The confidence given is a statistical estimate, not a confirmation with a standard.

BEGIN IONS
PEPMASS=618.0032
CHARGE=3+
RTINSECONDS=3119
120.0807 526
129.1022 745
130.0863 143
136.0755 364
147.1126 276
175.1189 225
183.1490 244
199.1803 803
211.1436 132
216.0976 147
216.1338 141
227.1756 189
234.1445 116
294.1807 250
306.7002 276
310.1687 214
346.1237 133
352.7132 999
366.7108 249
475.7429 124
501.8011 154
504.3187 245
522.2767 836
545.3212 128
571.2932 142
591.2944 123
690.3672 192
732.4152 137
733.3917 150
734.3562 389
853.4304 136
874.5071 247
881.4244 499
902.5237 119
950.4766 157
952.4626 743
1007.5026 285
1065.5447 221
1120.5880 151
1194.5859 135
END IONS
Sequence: VREHPLLGPYVEDLSK
Estimated probability: 99%
Chemical formula: C84H134N22O25
Mass error: -0.7 ppm
Matched intensity: 44%
Cleavages seen: 10 of 15
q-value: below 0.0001
Precursor neutral mass: 1850.988 Da
Peak annotations:
ion	m/z
y1	147.1126
y2	234.1445
y5	591.2944
y6	690.3672
y7	853.4304
y8	950.4766
y8^2	475.7429
y9	1007.5026
y10	1120.5880
b4	522.2767
b5^2	310.1687
b6	732.4152
b6^2	366.7108
b8	902.5237
y1-H2O	129.1022
y1-NH3	130.0863
y2-H2O	216.1338
b2-NH3^2	120.0807
immonium Y	136.0755

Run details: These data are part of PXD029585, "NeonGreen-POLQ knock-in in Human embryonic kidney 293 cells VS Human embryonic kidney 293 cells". Taxonomy: Homo sapiens. Digest: trypsin. Precursors were fragmented using HCD; instrument: Orbitrap Exploris 480.